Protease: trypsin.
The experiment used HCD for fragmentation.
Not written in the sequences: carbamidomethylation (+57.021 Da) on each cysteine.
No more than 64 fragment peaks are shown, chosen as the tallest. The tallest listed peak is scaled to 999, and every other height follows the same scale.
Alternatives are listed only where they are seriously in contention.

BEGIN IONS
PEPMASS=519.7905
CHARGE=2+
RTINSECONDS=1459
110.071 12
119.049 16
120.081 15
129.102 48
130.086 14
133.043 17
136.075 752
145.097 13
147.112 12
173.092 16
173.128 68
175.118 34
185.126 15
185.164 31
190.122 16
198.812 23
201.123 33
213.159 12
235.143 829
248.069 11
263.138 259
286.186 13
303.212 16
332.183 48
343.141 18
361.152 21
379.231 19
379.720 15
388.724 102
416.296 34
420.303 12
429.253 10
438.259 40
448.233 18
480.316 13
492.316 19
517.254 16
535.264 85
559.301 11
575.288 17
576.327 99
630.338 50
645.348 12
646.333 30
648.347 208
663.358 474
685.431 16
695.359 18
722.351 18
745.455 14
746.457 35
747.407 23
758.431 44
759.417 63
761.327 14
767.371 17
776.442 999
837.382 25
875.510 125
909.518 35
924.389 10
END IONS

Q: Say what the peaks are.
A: y1-H2O at 129.102; y1-NH3 at 130.086; imm C(cam) at 133.043; imm Y at 136.075; y1 at 147.112; LS-CO internal at 173.128; VL-CO internal at 185.164; LS internal at 201.123; VL internal at 213.159; a2 at 235.143; SC internal at 248.069; b2 at 263.138; y2-NH3 at 286.186; y2 at 303.212; y5 2+ at 332.183; LSC-H2O internal at 343.141; LSC internal at 361.152; y6-H2O 2+ at 379.720; y6 2+ at 388.724; y3 at 416.296; y7-H2O 2+ at 429.253; y7 2+ at 438.259; SCLR internal at 517.254; y4-NH3 at 559.301; y4 at 576.327; y5-H2O at 645.348; y5-NH3 at 646.333; y5 at 663.358; y6-H2O at 758.431; y6-NH3 at 759.417; y6 at 776.442; y7 at 875.510

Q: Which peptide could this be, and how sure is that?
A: {"YVLSCLRK": "99%"}

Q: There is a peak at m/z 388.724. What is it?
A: m/z 388.724 is identified as y6 2+, representing the last 6 residues (LSCLRK), charge 2+.

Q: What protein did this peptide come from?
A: Bromodomain-containing protein 2 (BRD2, P25440), residues 702 to 709.

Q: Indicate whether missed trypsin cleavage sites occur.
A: n = 1; after R7.

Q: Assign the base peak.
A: The signal at m/z 776.442 corresponds to y6, namely the last 6 residues (LSCLRK), charge 1+.